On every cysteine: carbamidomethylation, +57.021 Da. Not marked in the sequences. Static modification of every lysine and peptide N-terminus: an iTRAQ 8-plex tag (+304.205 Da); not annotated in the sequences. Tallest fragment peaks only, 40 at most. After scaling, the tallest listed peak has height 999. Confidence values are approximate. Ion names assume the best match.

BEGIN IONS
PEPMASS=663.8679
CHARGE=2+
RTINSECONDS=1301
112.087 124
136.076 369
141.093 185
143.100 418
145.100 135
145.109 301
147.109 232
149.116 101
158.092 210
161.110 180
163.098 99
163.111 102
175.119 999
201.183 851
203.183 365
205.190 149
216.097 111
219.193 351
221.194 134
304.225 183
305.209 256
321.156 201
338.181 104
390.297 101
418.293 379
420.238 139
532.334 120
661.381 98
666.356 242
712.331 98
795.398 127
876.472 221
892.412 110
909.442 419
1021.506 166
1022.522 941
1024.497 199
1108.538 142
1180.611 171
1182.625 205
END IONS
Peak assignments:
y1 +R: 175.119
y2 +Y: 338.181
y5 +TNI: 666.356
y6 +E: 795.398
y7 +N: 909.442
b1 +L: 418.293
b2 +N: 532.334
b3 +E: 661.381
b5 +TN: 876.472
y1-NH3: 158.092
y2-NH3: 321.156
y7-NH3: 892.412
a1: 390.297
imm. R-NH3: 112.087
imm. Y: 136.076
Candidate: LNETNIYR
Probability correct: 99%
Mods: only the fixed ones; Calculated monoisotopic mass: 1325.7246 Da; Mass error: -2.5 ppm; Share of listed intensity explained: 38%; Bond coverage: 6 of 7; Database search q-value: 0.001; Source protein: Phosphoenolpyruvate carboxylase (ppc, B0JPY0)

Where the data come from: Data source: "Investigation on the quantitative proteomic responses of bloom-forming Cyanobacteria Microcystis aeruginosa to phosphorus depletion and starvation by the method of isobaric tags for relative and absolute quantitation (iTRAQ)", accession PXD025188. Sample species: Microcystis aeruginosa. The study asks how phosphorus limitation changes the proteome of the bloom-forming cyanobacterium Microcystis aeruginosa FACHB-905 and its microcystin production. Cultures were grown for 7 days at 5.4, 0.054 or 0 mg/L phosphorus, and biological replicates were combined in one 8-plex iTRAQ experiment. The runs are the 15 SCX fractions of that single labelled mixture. Experimental condition: strain: FACHB-905; material: cells; medium: BG-11 with varied phosphorus; time: 7 days; mixed conditions: phosphorus 5.4 mg/L (2 replicates), 0.054 mg/L (3 replicates), 0 mg/L (3 replicates); fraction: SCX fraction 6. Enzyme: trypsin. Setup: Q Exactive HF, HCD.